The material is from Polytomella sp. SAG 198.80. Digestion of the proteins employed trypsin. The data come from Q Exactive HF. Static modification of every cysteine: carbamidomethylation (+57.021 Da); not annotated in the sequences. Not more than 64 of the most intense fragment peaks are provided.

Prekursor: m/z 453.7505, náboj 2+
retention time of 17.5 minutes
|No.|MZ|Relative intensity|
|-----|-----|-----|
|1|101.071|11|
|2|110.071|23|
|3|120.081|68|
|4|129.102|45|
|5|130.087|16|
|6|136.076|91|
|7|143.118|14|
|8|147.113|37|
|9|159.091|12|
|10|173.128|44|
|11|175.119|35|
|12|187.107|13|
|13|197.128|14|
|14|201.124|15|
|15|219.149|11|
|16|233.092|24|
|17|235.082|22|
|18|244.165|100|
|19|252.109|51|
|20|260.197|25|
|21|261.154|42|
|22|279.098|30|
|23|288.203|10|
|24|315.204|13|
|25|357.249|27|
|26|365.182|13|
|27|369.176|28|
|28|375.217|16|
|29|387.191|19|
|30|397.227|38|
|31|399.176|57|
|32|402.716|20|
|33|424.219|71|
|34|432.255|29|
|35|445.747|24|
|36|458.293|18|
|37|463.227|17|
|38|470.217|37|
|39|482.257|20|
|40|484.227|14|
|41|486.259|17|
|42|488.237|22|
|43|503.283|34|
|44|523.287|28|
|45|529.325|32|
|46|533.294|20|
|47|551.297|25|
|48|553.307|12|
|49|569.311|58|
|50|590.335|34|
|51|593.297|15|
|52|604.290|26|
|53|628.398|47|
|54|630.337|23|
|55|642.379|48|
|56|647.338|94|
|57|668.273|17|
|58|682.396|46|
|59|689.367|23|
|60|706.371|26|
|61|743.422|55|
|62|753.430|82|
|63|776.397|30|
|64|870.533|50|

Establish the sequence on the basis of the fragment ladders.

The precursor appears at m/z 453.7505 with charge 2+; its neutral mass is 905.486 Da.

y ions: C-terminus first, starting mass water plus a proton (19.018):
y1 147.113: +128.095 = K
y2 244.165: +97.052 = P
y3 357.249: +113.084 = L/I
y4 458.293: +101.044 = T
y5 529.325: +71.032 = A
y6 628.398: +99.073 = V
y7 743.422: +115.024 = D
Intact peptide (MH+) less the final y ion: 163.07 = Y

The peptide YDVATLPK is the match, with a theoretical mass of 905.486 Da. These steps cannot tell L from I.

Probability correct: 99%
Fragment matches:
244.165 y2
136.076 Imm-Y
743.422 y7
628.398 y6
129.102 y1-H2O
147.113 y1
529.325 y5
279.098 b2
357.249 y3
458.293 y4
130.087 y1-NH3